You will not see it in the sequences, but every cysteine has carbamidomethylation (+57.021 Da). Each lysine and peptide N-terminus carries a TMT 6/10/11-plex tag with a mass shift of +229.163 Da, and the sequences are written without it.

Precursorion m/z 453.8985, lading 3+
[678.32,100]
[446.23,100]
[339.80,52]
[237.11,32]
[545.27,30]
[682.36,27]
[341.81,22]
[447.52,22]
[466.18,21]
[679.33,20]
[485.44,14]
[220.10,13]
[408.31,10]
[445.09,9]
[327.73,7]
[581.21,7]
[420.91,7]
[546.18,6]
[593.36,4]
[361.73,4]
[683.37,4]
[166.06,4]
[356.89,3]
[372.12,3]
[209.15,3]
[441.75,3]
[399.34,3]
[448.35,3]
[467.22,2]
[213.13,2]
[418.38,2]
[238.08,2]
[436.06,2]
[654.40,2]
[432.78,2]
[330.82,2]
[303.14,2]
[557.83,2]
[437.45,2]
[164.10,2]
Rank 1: TDVHPDYGAR, 99%
Calculated mass: 1358.6782 Da; Explained intensity: 73%; Source protein: Catalase (Cat, P04762); Organism: Rattus norvegicus; Neutral mass: 1358.674 Da; Order taken from the database: T1-D2, Y7-A9
Peak assignments:
mz,ion
678.32,y(6)
446.23,b(2)
339.80,y(6) 2+
545.27,b(3)
682.36,b(4)
341.81,b(4) 2+
466.18,y(4)
679.33,y(6) isotope
408.31,y(7) 2+
581.21,y(5)
546.18,b(3) isotope
593.36,b(9) 2+
683.37,b(4) isotope
467.22,y(4) isotope

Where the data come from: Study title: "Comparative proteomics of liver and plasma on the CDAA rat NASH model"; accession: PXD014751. Organism: Rattus norvegicus. Recorded for this sample: strain: Han Wistar (RjHan:WI); time: 12 weeks on diet; diet: CDAA and CSAA animals mixed in one TMT plex. Peptides were produced with trypsin as the protease. Instrument: Orbitrap Fusion Lumos; fragmentation: CID. Fragment masses are of low resolution, good to about 0.5 m/z.